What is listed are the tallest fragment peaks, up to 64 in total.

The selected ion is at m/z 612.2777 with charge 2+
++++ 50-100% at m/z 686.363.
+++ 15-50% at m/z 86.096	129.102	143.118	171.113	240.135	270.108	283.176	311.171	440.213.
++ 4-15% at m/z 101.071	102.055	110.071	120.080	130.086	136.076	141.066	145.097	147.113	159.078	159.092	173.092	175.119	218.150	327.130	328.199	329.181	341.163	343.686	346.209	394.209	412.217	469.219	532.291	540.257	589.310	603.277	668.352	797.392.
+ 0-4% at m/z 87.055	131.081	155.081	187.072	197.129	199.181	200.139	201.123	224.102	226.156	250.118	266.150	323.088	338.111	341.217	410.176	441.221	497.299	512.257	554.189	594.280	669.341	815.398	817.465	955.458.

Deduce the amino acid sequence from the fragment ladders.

The precursor is at m/z 612.2777, its charge is 2+, and its neutral mass is 1222.541 Da.

y series | from C-terminus | start H2O + H+ (19.018):
y1 147.113: +128.095 = K
y2 218.150: +71.037 = A
y3 346.209: +128.059 = Q
y4 532.291: +186.082 = W
y5 589.310: +57.019 = G
y6 686.363: +97.053 = P
y7 815.398: +129.035 = E
The whole peptide (MH+) lies 408.15 above the last y ion, matching an open gap

b ladder, read from the N-terminal end, beginning with a proton (1.007):
b2 171.113: +170.106 = perhaps A + V, or G + L/I (order unknown)
b3 338.111: +166.998 = S(+79.97)

Given the precursor mass, the b ion at 338.111 and the y ion at 815.398 break bonds that are 71.05 apart: A

Reading, N- to C-terminus: (170.106 Da)S[+79.9663]AEPGWQAK (unresolved stretches are given as masses).

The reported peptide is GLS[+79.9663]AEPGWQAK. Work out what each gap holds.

Gap 170.106 -> GL (170.106)
The peptide's calculated mass is 1222.538 Da.

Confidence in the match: near certain, 99%
Ion assignments:
ion	m/z
y_1	147.113
y_2	218.150
y_3	346.209
y_4	532.291
y_5	589.310
y_6	686.363
y_6^2+	343.686
y_7	815.398
b_2	171.113
b_3	338.111
y_1-H2O	129.102
y_1-NH3	130.086
y_2-H2O	200.139
y_2-NH3	201.123
y_3-H2O	328.199
y_3-NH3	329.181
y_6-NH3	669.341
y_7-H2O	797.392
y_9-H3PO4	955.458
b_3-H3PO4	240.135
b_4-H3PO4	311.171
b_5-H3PO4	440.213
a_2	143.118
precursor-H2O^2+	603.277
int PG	155.081
int PGW	341.163
int PGWQ	469.219
int PGWQA	540.257
Imm-L/I	86.096
Imm-Q	101.071
Imm-E	102.055
Imm-W	159.092
b_5-H3PO4 13C	441.221